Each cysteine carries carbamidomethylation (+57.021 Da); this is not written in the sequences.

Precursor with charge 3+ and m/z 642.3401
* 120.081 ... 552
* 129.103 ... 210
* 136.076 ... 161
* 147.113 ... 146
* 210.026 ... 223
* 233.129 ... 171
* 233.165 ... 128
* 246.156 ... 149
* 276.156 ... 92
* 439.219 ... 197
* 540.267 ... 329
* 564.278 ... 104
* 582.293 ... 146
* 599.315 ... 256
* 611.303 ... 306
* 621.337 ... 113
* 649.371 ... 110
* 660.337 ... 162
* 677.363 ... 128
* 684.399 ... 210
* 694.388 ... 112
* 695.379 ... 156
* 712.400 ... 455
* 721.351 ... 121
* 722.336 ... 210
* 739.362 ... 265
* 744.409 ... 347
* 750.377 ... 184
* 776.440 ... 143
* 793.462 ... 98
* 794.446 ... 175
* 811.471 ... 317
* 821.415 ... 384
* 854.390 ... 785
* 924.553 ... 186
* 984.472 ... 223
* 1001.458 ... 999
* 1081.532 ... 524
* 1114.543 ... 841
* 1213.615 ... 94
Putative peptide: EKLNNLVLFDQATYEK
Posterior probability: 99%
Lower-ranked matches: none
Precursor mass error: +2.2 ppm; Intensity explained: 69%; Bond coverage: 11 of 15; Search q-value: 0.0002; From protein: 40S ribosomal protein S25 (ACA1_069370, L8HF06); Stretches of unproven order: E1-N5
Assignments:
  120.081 immonium F
  129.103 y_1-H2O
  136.076 immonium Y
  147.113 y_1
  276.156 y_2
  439.219 y_3
  540.267 y_4
  582.293 b_5-NH3
  599.315 b_5
  611.303 y_5
  694.388 b_6-H2O
  695.379 b_6-NH3
  712.400 b_6
  721.351 y_6-H2O
  722.336 y_6-NH3
  739.362 y_6
  793.462 b_7-H2O
  794.446 b_7-NH3
  811.471 b_7
  854.390 y_7
  924.553 b_8
  1001.458 y_8
  1114.543 y_9
  1213.615 y_10

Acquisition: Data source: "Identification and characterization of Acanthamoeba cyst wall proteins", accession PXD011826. Species of origin: Acanthamoeba castellanii str. Neff. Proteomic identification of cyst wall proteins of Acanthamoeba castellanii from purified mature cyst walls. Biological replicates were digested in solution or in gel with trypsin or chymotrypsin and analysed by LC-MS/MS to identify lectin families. Proteins were proteolysed with trypsin.